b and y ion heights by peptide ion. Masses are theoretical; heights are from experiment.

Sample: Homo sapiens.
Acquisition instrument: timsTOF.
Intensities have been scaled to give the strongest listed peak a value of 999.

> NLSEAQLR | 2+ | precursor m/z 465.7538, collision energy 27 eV
228.134 382 b2
416.262 239 y3
487.299 454 y4
616.341 649 y5
643.305 518 b6
703.373 999 y6
816.457 290 y7

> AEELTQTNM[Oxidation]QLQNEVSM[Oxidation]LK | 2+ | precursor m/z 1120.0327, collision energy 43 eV
407.232 938 y3
443.214 775 b4
494.264 591 y4
544.261 999 b5
593.333 530 y5
722.375 856 y6
773.368 285 b7
836.418 469 y7
1403.647 204 b12
1567.745 285 y13

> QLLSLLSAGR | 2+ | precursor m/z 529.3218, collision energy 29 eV
355.234 583 b3
390.210 879 y4
442.266 592 b4
503.294 509 y5
555.350 555 b5
616.378 999 y6
703.410 842 y7
816.494 555 y8
929.578 759 y9